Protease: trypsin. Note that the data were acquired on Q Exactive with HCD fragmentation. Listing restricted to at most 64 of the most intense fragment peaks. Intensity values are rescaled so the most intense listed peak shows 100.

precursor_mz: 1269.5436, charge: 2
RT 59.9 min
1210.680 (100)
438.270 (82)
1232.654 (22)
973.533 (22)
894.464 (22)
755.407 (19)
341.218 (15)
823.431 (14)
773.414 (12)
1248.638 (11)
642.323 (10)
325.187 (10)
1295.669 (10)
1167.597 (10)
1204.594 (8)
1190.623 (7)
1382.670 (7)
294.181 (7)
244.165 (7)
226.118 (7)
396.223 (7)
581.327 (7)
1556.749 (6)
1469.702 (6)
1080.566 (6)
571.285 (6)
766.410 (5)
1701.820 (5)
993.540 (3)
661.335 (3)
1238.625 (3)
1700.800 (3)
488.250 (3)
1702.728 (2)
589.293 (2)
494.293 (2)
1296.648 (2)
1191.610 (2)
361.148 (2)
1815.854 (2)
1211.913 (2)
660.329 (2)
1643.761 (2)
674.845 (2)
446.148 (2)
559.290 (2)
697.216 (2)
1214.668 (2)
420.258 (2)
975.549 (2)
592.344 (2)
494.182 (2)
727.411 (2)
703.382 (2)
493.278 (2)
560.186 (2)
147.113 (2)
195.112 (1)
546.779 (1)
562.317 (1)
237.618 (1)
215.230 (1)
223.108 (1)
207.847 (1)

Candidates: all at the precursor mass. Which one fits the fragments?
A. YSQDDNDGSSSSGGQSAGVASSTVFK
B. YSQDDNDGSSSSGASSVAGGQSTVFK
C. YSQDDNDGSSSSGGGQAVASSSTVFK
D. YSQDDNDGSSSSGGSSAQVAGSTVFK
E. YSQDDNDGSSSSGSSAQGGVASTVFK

YSQDDNDGSSSSGASSVAGGQSTVFK, labeled B.

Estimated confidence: 0.99
Fragment ions:
147.113  y1
294.181  y2
494.293  y4
581.327  y5
766.410  y7
823.431  y8
894.464  y9
993.540  y10
1080.566  y11
1167.597  y12
1238.625  y13
1295.669  y14
1382.670  y15
1469.702  y16
1556.749  y17
1643.761  y18
1700.800  y19
1815.854  y20
494.182  b4
361.148  b3-H2O
223.108  a2
446.148  int SQDD